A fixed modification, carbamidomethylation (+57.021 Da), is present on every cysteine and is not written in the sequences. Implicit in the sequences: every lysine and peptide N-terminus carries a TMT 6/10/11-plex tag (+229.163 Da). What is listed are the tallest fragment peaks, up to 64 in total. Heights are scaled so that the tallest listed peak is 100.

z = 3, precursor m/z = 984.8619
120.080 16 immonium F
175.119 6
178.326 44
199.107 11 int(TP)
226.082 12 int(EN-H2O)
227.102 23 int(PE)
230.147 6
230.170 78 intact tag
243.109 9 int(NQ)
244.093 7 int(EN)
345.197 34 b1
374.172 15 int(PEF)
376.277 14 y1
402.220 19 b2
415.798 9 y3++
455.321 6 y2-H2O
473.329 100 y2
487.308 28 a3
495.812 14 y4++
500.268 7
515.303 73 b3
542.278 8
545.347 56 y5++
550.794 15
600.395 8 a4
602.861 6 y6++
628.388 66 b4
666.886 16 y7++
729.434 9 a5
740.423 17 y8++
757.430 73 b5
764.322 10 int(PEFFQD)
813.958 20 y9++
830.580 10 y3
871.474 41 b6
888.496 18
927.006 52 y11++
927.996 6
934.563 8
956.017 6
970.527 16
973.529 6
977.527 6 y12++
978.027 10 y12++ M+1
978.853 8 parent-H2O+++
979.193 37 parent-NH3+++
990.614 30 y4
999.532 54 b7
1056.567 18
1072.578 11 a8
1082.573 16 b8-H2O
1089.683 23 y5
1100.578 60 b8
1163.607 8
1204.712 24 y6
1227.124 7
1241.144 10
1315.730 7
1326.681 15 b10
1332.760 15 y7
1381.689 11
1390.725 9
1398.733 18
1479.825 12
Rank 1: DGLLENQTPEFFQDVCKPK
Match probability: 0.99
Mods: only the fixed ones | Formula: C124[13C]12H213N28[15N]3O39S | Calculated mass: 2951.5671 Da | Error: -1.1 ppm | Intensity explained: 82% | Species: Homo sapiens

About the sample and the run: Sample: Homo sapiens. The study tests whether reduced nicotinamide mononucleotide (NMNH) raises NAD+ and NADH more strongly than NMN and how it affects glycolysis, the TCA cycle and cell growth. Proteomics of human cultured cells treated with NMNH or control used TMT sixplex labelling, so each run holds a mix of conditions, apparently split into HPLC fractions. The sample: material: cultured cells. Digested with trypsin. Recorded with HCD fragmentation (instrument: Orbitrap Fusion Lumos).